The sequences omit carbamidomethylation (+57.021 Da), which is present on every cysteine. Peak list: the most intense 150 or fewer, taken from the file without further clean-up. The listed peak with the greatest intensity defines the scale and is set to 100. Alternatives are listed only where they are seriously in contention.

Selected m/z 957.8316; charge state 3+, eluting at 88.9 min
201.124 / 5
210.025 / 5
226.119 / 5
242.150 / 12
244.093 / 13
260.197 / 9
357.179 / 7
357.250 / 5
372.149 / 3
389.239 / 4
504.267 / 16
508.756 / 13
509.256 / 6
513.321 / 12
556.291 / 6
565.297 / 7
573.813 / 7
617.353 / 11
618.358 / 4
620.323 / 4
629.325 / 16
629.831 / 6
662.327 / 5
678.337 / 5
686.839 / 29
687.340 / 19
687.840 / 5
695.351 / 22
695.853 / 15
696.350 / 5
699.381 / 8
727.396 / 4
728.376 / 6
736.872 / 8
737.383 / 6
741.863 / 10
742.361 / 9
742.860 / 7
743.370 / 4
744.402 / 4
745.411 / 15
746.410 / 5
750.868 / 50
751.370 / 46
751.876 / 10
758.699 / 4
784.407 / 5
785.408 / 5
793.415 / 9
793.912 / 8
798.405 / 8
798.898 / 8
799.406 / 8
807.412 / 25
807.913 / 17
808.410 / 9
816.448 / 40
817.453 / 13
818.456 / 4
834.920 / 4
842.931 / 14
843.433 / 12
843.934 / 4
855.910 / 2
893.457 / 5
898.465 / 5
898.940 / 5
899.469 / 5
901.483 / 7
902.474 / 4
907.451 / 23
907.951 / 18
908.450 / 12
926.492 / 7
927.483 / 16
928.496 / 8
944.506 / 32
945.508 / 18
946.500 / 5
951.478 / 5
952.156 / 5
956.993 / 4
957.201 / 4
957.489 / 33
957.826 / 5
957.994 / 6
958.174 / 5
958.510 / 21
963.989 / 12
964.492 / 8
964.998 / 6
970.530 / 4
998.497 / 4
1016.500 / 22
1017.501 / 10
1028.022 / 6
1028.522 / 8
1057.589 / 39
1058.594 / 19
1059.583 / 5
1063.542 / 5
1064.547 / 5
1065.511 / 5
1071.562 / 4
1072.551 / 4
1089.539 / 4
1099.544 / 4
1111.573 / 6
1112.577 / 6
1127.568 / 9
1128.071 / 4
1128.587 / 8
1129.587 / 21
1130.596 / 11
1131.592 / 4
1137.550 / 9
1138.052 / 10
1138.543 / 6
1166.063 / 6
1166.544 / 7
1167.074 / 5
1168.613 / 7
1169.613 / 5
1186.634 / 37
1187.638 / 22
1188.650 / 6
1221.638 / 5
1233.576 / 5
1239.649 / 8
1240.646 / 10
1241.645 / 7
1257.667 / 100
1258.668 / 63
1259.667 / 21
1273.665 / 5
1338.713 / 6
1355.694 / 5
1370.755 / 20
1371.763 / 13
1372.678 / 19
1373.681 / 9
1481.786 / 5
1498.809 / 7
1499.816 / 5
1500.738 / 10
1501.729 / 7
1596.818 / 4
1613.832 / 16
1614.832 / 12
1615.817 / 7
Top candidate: RKLDGETTDLQDQIAELQAQIDELK at M+1
Probability correct: 0.90
Calculated mass: 2869.4669 Da
Explained intensity: 65%
Cleavages seen: 18 of 24
Species: Homo sapiens
Observed mass: 2870.473 Da (M+1 peak)
Matched peaks: y2 260.197, y3 389.239, y4 504.267, y5 617.353, y6 745.411, y7 816.448, y8 944.506, y9 1057.589, y10 1186.634, y12 1370.755, y13 1498.809, b4 513.321, b6 699.381, b8 901.483, b9 1016.500, b9++ 508.756, b10 1129.587, b10++ 565.297, b11++ 629.325, b12 1372.678, b12++ 686.839, b13 1500.738, b13++ 750.868, b14 1613.832, b14++ 807.412, b15++ 842.931, b16++ 907.451, b17++ 963.989, b18++ 1028.022, b19++ 1063.542, b20++ 1127.568, y6-H2O 727.396, y6-NH3 728.376, y8-H2O 926.492, y8-NH3 927.483, y10-H2O 1168.613, y11-NH3 1240.646, y13-NH3 1481.786, b9-H2O 998.497, b10-H2O 1111.573, b10-H2O++ 556.291, b11-H2O 1239.649, b11-H2O++ 620.323, b12-NH3++ 678.337, b13-H2O++ 741.863, b14-H2O++ 798.405, b16-NH3++ 898.940, int(LQ) 242.150, int(QD) 244.093, int(DLQ) 357.179, int(QDQ) 372.149, b9++ isotope 509.256, y5 isotope 618.358, b11++ isotope 629.831, b12++ isotope 687.340, b12++ 2nd isotope 687.840, b13-H2O++ isotope 742.361, b13-H2O++ 2nd isotope 742.860, y6 isotope 746.410, b13++ isotope 751.370, b13++ 2nd isotope 751.876, b14++ isotope 807.913, b14++ 2nd isotope 808.410, y7 isotope 817.453, y7 2nd isotope 818.456, b15++ isotope 843.433, b15++ 2nd isotope 843.934, b16++ isotope 907.951, b16++ 2nd isotope 908.450, y8 isotope 945.508, b17++ isotope 964.492, b17++ 2nd isotope 964.998, b9 isotope 1017.501, b18++ isotope 1028.522, y9 isotope 1058.594, b10-H2O isotope 1112.577, b20++ isotope 1128.071, b10 isotope 1130.596, b10 2nd isotope 1131.592, y10-H2O isotope 1169.613, y10 isotope 1187.638, y10 2nd isotope 1188.650, y11-NH3 isotope 1241.645, y12 isotope 1371.763, b12 isotope 1373.681, y13 isotope 1499.816, b13 isotope 1501.729, b14 isotope 1614.832

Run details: The sample was taken from Homo sapiens. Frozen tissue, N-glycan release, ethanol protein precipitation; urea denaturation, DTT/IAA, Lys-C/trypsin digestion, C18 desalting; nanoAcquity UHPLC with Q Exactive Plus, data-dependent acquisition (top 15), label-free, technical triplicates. The peptides result from digestion with trypsin. Fragmentation | HCD.